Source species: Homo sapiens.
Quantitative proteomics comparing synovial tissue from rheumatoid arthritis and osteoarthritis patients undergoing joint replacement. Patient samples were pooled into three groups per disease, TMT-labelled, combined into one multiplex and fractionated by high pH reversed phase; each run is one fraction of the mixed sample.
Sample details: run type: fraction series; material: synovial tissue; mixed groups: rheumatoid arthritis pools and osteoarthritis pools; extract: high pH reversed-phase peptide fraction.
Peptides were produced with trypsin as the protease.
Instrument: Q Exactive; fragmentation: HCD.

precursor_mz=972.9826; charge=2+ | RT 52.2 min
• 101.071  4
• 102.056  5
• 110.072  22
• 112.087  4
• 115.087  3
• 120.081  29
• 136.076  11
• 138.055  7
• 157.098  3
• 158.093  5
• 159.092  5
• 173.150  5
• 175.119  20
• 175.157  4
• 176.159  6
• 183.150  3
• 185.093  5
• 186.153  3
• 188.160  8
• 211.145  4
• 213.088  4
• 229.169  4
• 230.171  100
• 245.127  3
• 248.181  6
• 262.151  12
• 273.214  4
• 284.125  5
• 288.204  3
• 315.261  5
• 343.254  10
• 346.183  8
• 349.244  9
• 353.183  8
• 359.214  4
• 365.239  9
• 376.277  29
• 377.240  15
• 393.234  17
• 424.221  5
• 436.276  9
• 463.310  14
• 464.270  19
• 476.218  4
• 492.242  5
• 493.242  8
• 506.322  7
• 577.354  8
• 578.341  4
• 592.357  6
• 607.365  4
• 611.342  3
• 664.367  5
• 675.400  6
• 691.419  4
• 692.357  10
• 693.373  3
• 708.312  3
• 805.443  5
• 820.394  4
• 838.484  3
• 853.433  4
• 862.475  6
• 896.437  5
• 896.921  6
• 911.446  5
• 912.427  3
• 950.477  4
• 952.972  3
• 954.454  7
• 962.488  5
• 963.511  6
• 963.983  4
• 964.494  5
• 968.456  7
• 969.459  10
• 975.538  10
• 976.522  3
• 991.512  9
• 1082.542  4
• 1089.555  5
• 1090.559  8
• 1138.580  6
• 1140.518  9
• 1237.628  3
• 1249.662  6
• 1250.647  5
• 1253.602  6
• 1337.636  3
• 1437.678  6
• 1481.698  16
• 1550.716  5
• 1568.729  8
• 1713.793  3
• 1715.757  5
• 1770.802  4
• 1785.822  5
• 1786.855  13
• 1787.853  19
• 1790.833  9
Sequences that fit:
1. (tmt)-FSPMLGEFVSETESR (prob. 99%)
Chemical formula: C83[13C]4H134N19[15N]O28S
Theoretical neutral mass: 1943.9502 Da
Intensity explained: 42%
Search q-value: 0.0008
Measured neutral mass: 1943.951 Da
Peptide ends: one end was not made by the enzyme
Identified fragments:
175.119 → y1
262.151 → y2
492.242 → y4
708.312 → y6
954.454 → y8
1140.518 → y10
1253.602 → y11
1481.698 → y13
1568.729 → y14
377.240 → b1
464.270 → b2
692.357 → b4
805.443 → b5
862.475 → b6
991.512 → b7
1138.580 → b8
158.093 → y1-NH3
245.127 → y2-NH3
1550.716 → y14-H2O
349.244 → a1
436.276 → a2
664.367 → a4
963.983 → prec-H2O^2+
102.056 → E immonium
112.087 → R-NH3 immonium
120.081 → F immonium
230.171 → tag ion